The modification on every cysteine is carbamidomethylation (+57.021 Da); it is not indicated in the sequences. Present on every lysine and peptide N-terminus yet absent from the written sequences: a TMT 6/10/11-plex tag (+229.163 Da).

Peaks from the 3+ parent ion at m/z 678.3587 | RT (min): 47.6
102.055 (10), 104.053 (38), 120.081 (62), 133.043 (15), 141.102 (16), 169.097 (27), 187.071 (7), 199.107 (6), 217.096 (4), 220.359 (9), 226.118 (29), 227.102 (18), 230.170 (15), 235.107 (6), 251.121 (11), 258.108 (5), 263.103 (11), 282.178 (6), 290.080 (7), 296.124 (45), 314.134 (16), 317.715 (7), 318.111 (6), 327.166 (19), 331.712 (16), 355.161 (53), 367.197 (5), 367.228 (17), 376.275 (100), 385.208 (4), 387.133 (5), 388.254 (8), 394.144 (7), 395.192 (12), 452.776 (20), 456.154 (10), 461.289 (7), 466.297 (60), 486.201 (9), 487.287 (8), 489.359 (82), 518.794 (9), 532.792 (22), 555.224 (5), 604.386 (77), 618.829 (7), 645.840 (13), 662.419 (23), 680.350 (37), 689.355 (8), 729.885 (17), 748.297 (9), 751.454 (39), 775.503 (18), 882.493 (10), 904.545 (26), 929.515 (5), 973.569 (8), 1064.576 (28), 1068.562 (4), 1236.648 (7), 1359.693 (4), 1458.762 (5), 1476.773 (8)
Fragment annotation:
- 102.055: immonium E
- 133.043: immonium C(cam)
- 230.170: intact tag
- 929.515: b7
Possible identities:
- SLLADEAVQAVTEACAR: 60%
Observed mass: 2032.054 Da
Likely interfering peptide: HVPVIECPESVPAGEMFDIK, 4+, precursor 678.86. Ions: y1 376.275, b2 466.297, y2 489.359, y3 604.386, b4 662.419, y4 751.454, b5 775.503, y5 882.493, b6 904.545, b7 1064.576, y7 1068.562, y9 1236.648, b11 1476.773

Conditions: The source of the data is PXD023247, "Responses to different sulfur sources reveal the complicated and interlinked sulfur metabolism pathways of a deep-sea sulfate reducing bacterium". The sample derives from Oceanidesulfovibrio marinus. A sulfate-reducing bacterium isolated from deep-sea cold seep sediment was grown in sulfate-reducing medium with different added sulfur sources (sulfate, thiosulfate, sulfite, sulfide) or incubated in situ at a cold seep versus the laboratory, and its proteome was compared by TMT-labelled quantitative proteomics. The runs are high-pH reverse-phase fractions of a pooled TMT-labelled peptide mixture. Sample conditions: run type: fraction series; strain: CS1; material: cells. Protease: trypsin. Run on Q Exactive Plus, fragmented with HCD.